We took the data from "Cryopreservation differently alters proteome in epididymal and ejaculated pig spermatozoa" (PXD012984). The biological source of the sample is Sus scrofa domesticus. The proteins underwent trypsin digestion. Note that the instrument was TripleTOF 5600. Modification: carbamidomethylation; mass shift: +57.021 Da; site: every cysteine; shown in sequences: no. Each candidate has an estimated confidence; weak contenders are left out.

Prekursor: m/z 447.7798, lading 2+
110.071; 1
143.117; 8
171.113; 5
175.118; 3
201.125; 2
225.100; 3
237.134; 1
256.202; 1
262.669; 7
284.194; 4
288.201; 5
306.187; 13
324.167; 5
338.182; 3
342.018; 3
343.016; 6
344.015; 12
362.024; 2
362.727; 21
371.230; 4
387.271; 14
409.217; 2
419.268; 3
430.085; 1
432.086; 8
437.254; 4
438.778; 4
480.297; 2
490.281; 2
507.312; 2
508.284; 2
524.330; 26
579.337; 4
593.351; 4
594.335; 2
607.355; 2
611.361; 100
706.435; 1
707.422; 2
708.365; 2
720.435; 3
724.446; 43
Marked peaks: 175.12 y1+ +R, 288.20 y2+ +I, 387.27 y3+ +V, 524.33 y4+ +H, 262.67 y4++, 611.36 y5+ +S, 306.19 y5++, 724.45 y6+ +I, 362.73 y6++, 419.27 y7++ +L, 171.11 b2+ +GL, 284.19 b3+ +I, 371.23 b4+ +S, 508.28 b5+ +H, 607.36 b6+ +V, 720.44 b7+ +I, 593.35 y5-H2O+, 594.34 y5-NH3+, 706.44 y6-H2O+, 707.42 y6-NH3+, 490.28 b5-H2O+, 143.12 a2+, 256.20 a3+, 438.78 precursor-H2O++, 201.13 internal IS, 225.10 internal SH, 237.13 internal HV, 324.17 internal SHV, 338.18 internal ISH, 110.07 immonium H
Peptide call: GLISHVIR
Reliability: 0.99
Backbone bonds with an ion: 7 of 7
Order not shown by the fragments: none